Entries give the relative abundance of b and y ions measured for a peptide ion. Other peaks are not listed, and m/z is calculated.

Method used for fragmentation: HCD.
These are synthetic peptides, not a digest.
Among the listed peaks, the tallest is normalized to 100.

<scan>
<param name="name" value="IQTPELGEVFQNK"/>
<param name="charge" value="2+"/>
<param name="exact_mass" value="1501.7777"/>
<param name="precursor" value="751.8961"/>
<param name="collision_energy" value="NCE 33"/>
<mz_values>147.113 242.150 261.156 343.198 389.214 536.283 569.293 580.801 631.325 635.351 764.394 821.415 934.499 1063.542 1160.595 1261.642</mz_values>
<intensity_values>16.00 84.42 18.18 28.30 11.73 35.52 0.97 18.35 7.26 17.15 7.04 37.23 31.59 18.24 100.00 39.58</intensity_values>
<ann>"y1" "b2" "y2" "b3" "y3" "y4" "b5" "y10(2+)" "y11(2+)" "y5" "y6" "y7" "y8" "y9" "y10" "y11"</ann>
</scan>

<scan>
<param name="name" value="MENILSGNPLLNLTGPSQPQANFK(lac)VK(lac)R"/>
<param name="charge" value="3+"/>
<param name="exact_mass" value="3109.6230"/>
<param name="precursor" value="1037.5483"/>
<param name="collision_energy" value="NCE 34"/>
<mz_values>175.119 261.090 375.133 375.235 474.303 488.217 601.301 616.343 674.420 772.415 800.926 821.488 859.398 935.531 956.451 1006.568 1069.535 1134.627 1182.619 1231.679 1296.662 1359.738 1409.746 1446.770 1543.823 1600.844 1701.892 1751.900 1814.976 1929.019</mz_values>
<intensity_values>9.81 7.73 19.93 8.80 6.13 7.48 3.32 9.99 7.65 2.76 1.30 6.82 3.39 13.42 1.24 17.63 2.49 6.93 1.93 100.00 1.06 5.04 1.32 3.87 11.07 13.87 7.61 1.35 1.61 2.26</intensity_values>
<ann>"y1" "b2" "b3" "y2" "y3" "b4" "b5" "y9(2+)" "y4" "y12(2+)" "y13(2+)" "y5" "b8" "y6" "b9" "y7" "b10" "y8" "b11" "y9" "b12" "y10" "b13" "y11" "y12" "y13" "y14" "b17" "y15" "y16"</ann>
</scan>

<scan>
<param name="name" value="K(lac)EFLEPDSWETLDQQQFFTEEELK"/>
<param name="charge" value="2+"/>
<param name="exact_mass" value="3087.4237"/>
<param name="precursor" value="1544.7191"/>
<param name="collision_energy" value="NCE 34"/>
<mz_values>330.166 477.234 748.372 895.441 1042.509</mz_values>
<intensity_values>71.83 100.00 38.92 31.23 25.98</intensity_values>
<ann>"b2" "b3" "y6" "y7" "y8"</ann>
</scan>

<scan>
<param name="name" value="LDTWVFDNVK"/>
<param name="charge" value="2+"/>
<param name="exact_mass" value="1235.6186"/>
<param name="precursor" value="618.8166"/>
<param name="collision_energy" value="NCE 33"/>
<mz_values>147.113 229.118 246.181 330.166 360.224 475.251 622.320 721.388 907.467 1008.515</mz_values>
<intensity_values>95.51 78.91 19.98 50.05 26.76 25.37 77.25 100.00 32.69 31.52</intensity_values>
<ann>"y1" "b2" "y2" "b3" "y3" "y4" "y5" "y6" "y7" "y8"</ann>
</scan>

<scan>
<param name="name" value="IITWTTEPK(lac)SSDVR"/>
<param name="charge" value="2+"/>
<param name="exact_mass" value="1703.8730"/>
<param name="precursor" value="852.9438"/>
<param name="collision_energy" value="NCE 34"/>
<mz_values>175.119 227.175 274.187 328.223 430.727 563.278 860.447 989.490 1090.537 1191.585 1377.664 1478.712</mz_values>
<intensity_values>42.68 25.88 45.29 12.24 6.51 4.32 100.00 22.06 50.00 56.01 20.67 23.90</intensity_values>
<ann>"y1" "b2" "y2" "b3" "y7(2+)" "y5" "y7" "y8" "y9" "y10" "y11" "y12"</ann>
</scan>

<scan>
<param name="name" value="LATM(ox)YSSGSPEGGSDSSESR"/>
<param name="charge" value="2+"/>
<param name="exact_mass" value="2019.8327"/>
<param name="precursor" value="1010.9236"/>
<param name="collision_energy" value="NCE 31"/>
<mz_values>175.119 185.128 262.151 286.176 391.194 433.212 565.258 596.275 680.285 683.307 767.317 794.822 824.338 827.360 881.360 914.392 1107.455 1140.488 1194.487 1251.508 1338.540 1425.572 1456.590 1735.671</mz_values>
<intensity_values>3.14 6.28 23.33 6.62 4.14 19.92 4.45 14.99 2.95 5.98 6.54 16.30 3.95 5.64 20.00 11.16 100.00 12.37 41.50 43.38 41.92 51.42 2.48 8.83</intensity_values>
<ann>"y1" "b2" "y2" "b3" "y3" "b4" "y5" "b5" "y6" "b6" "y7" "y16(2+)" "y8" "b8" "y9" "b9" "y11" "b11" "y12" "y13" "y14" "y15" "b15" "y17"</ann>
</scan>

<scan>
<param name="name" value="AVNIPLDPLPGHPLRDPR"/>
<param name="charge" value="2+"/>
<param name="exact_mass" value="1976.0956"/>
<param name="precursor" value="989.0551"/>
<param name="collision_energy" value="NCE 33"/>
<mz_values>171.113 175.119 272.172 285.156 398.240 627.857 685.370 753.437 790.439 1044.570 1254.707 1579.870 1705.938</mz_values>
<intensity_values>2.58 11.98 100.00 9.56 1.11 14.34 0.89 0.58 0.78 0.71 4.38 1.22 23.52</intensity_values>
<ann>"b2" "y1" "y2" "b3" "b4" "y11(2+)" "y12(2+)" "y6" "y14(2+)" "y9" "y11" "y14" "b16"</ann>
</scan>

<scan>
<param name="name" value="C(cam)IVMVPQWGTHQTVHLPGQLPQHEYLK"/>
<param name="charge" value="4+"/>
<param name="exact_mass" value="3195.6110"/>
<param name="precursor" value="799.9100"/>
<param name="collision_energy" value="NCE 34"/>
<mz_values>147.113 260.197 274.122 373.190 423.260 504.231 552.303 655.349 689.362 711.891 790.410 865.447 914.473 1027.557 1092.071 1172.559 1185.111 1212.637 1297.667 1309.690 1422.774 1559.833</mz_values>
<intensity_values>38.23 8.20 75.88 51.46 6.68 18.21 5.64 30.22 8.25 8.84 12.63 27.51 57.32 6.73 6.56 20.21 18.27 8.31 28.88 100.00 6.49 7.31</intensity_values>
<ann>"y1" "y2" "b2" "b3" "y3" "b4" "y4" "y11(2+)" "y5" "y12(2+)" "y20(3+)" "y22(3+)" "y7" "y8" "y19(2+)" "b10" "y20(2+)" "y10" "y22(2+)" "y11" "y12" "y13"</ann>
</scan>

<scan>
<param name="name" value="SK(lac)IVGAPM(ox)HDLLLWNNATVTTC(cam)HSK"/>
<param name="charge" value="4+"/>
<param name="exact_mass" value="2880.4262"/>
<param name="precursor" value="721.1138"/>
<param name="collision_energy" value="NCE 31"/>
<mz_values>147.113 201.123 234.145 288.155 371.204 401.239 413.213 500.308 505.260 511.249 557.329 562.774 619.316 626.657 628.366 675.858 732.400 825.440 832.398 872.455 879.454 882.461 933.446 936.967 1124.541 1163.059 1350.709 1463.793 1649.872</mz_values>
<intensity_values>7.08 21.07 5.09 100.00 16.60 33.42 2.86 7.53 2.65 0.85 1.79 4.36 7.50 1.15 3.00 12.41 4.95 2.10 3.87 0.72 0.81 4.80 0.87 3.08 0.78 0.81 2.62 3.19 0.90</intensity_values>
<ann>"y1" "b3(2+)" "y2" "b2" "y3" "b3" "b11(3+)" "b4" "b9(2+)" "y13(3+)" "b5" "b10(2+)" "b11(2+)" "b16(3+)" "b6" "b12(2+)" "b13(2+)" "b14(2+)" "y7" "b8" "y15(2+)" "b15(2+)" "y8" "y16(2+)" "b10" "y20(2+)" "b12" "b13" "b14"</ann>
</scan>

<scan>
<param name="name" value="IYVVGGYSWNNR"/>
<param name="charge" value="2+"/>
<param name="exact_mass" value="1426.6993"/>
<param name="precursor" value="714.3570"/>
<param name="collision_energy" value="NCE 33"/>
<mz_values>175.119 277.155 376.223 676.316 839.379 896.401 953.422 1052.491 1151.559</mz_values>
<intensity_values>20.89 85.45 20.87 14.05 11.55 24.91 100.00 80.57 39.21</intensity_values>
<ann>"y1" "b2" "b3" "y5" "y6" "y7" "y8" "y9" "y10"</ann>
</scan>

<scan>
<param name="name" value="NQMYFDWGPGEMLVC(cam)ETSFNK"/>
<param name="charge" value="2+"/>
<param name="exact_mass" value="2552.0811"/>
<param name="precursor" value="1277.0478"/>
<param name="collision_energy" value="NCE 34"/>
<mz_values>147.113 243.109 261.156 374.149 408.224 495.256 596.304 885.377 1097.530 1228.570 1511.687</mz_values>
<intensity_values>18.36 100.00 15.50 56.88 16.05 11.02 14.09 26.86 13.07 12.52 18.64</intensity_values>
<ann>"y1" "b2" "y2" "b3" "y3" "y4" "y5" "y7" "y9" "y10" "y13"</ann>
</scan>